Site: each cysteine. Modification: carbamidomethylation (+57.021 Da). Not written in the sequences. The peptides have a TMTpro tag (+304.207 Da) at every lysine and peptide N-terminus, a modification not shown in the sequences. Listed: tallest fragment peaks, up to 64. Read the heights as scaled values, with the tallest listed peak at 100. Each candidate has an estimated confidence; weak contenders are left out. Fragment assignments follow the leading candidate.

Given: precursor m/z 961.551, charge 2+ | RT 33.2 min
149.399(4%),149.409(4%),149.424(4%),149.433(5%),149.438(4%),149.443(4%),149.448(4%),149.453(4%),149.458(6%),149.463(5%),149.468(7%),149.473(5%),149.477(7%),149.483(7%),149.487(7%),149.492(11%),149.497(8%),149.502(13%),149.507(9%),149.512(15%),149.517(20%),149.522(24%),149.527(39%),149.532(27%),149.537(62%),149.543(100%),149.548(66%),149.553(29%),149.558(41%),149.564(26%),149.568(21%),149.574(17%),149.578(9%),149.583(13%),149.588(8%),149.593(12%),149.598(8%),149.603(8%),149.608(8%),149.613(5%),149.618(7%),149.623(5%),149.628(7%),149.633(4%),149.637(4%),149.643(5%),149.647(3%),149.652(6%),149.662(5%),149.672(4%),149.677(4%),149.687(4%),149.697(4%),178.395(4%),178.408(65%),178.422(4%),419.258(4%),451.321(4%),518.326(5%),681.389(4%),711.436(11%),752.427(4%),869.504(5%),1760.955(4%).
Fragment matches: 419.258 -> b1; 451.321 -> y1; 518.326 -> b2; 681.389 -> b3; 711.436 -> y3; 752.427 -> b4; 869.504 -> y5
Interpretation: NVYATTVGTPYK (0.90)
Modified residues: only the fixed ones; Elemental formula: C76[13C]14H142N16[15N]4O25; Cleavages seen: 7 of 11; Source protein: Golgin subfamily A member 4 (GOLGA4, Q13439); Protein positions: 2146-2157; Taxon: Homo sapiens; Neutral mass: 1921.087 Da

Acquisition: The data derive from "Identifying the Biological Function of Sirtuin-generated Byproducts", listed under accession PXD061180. Derived from Homo sapiens. Experimental condition: strain: HCT116; material: cell lysate; extract: soluble fraction after 48-58 °C heat gradient; multiplexed treatments: water control, O-acetyl-ADP-ribose, ADP-ribose, nicotinamide, NAD, AMP (1 mM each). Peptides were produced with trypsin as the protease. Recorded with HCD fragmentation (instrument: Orbitrap Fusion Lumos).